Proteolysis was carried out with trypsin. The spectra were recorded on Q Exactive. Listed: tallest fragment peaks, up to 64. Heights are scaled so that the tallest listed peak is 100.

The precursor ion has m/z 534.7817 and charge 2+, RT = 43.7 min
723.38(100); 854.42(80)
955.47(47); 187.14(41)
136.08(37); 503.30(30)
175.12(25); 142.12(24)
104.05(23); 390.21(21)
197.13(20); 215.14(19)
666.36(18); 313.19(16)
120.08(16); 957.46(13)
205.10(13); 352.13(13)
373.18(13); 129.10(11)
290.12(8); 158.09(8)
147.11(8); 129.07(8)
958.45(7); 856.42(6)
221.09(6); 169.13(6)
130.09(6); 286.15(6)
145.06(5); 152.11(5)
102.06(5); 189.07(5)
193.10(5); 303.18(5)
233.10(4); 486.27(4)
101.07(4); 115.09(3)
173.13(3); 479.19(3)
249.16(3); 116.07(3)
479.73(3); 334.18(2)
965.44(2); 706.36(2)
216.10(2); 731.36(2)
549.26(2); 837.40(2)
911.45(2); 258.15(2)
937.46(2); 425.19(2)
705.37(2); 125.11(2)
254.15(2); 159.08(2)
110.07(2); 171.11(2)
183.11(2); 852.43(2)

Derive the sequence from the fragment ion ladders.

Taking the precursor at m/z 534.7817 with its charge of 2+, we get a neutral mass of 1067.549 Da.

y series from the C-terminal end, starting value H2O + H+ (19.018):
y1 175.12: +156.10 = R
y ion 303.18: +128.06 = a mass that would fit Q, or A + G
y ion 390.21: +87.03 = S
y ion 503.30: +113.09 = L/I
y ion 666.36: +163.06 = Y
y ion 723.38: +57.02 = G
y ion 854.42: +131.04 = M
y ion 955.47: +101.05 = T
Last y ion to MH+: 113.09 = L/I

What the steps support is LTMGYLS{128.06}R; they leave the rest open. I and L are not distinguished.

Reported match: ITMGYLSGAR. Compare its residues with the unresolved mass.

GA accounts for the 128.06 gap (calc. 128.059).
The whole peptide comes to 1067.543 Da, against 1067.549 measured.

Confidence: near certain
Peaks accounted for:
* 101.07 = internal GA-CO
* 104.05 = M immonium
* 129.07 = internal GA
* 136.08 = Y immonium
* 145.06 = internal SG
* 158.09 = y1-NH3
* 175.12 = y1
* 187.14 = a2
* 189.07 = internal MG
* 193.10 = internal GY-CO
* 197.13 = b2-H2O
* 205.10 = internal TM-CO
* 215.14 = b2
* 216.10 = internal SGA
* 221.09 = internal GY
* 233.10 = internal TM
* 258.15 = internal LSG
* 286.15 = y3-NH3
* 290.12 = internal TMG
* 303.18 = y3
* 334.18 = internal GYL
* 352.13 = internal MGY
* 373.18 = y4-NH3
* 390.21 = y4
* 486.27 = y5-NH3
* 503.30 = y5
* 666.36 = y6
* 705.37 = y7-H2O
* 723.38 = y7
* 837.40 = y8-NH3
* 854.42 = y8
* 937.46 = y9-H2O
* 955.47 = y9